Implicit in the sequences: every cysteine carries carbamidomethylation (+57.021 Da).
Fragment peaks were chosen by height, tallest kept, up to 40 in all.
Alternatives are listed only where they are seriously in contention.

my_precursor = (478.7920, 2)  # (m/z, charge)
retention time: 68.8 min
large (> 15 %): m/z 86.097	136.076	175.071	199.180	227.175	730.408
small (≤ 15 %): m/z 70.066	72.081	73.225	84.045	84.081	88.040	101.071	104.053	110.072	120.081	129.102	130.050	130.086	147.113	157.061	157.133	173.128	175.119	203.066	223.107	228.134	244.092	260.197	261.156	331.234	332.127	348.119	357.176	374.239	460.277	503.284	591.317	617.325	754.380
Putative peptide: LIINELNK
Estimated confidence: 0.99
Elemental formula: C43H77N11O13
Monoisotopic mass: 955.5702 Da
Annotation: imm L/I 86.097, a(2) 199.180, y(6) 730.408, b(2) 227.175, y(1)-H2O 129.102, y(1) 147.113, y(2) 261.156, internal-INE 357.176, y(5) 617.325, imm K-NH3 84.081, y(1)-NH3 130.086, y(3) 374.239, y(4) 503.284, internal-NE 244.092, internal-IN 228.134, imm E-H2O 84.045
Apparently also in the isolation window: DSYMEALK (2+, m/z 478.72): b(2) 203.066, y(2) 260.197, y(3) 331.234, y(4) 460.277, y(5) 591.317, y(6) 754.380

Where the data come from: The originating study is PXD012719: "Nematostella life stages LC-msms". Biological source: Nematostella vectensis. Digestion enzyme: trypsin. Data were collected with HCD fragmentation on Q Exactive.